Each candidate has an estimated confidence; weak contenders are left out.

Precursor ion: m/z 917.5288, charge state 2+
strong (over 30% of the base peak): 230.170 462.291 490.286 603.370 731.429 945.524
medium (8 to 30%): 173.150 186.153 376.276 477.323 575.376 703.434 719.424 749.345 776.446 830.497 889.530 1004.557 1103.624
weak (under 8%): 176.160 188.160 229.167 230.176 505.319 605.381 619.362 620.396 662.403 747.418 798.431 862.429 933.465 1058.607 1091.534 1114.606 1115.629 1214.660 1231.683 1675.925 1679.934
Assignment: [TMT6plex]-PYIQVDIGGGQTK[TMT6plex] (confident)
Chemical formula: C77[13C]8H138N18[15N]2O24
Calculated mass: 1833.0402 Da
Precursor mass error: +1.6 ppm
Explained intensity: 83%
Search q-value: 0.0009
Precursor neutral mass: 1833.043 Da
Assigned peaks: 376.276 is y1; 477.323 is y2; 605.381 is y3; 662.403 is y4; 719.424 is y5; 776.446 is y6; 889.530 is y7; 1004.557 is y8; 1103.624 is y9; 1231.683 is y10; 490.286 is b2; 603.370 is b3; 731.429 is b4; 830.497 is b5; 945.524 is b6; 1058.607 is b7; 1115.629 is b8; 1214.660 is y10-NH3; 462.291 is a2; 575.376 is a3; 703.434 is a4; 230.170 is cleaved tag

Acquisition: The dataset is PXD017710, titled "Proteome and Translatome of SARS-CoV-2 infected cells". The analysed material came from Homo sapiens. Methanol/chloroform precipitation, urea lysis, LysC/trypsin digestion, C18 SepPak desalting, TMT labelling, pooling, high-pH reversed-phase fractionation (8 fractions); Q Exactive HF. Experimental condition: run type: fraction series; material: cells; fraction: 5. The protease here was trypsin. Spectra were acquired by HCD fragmentation; the instrument was Q Exactive HF.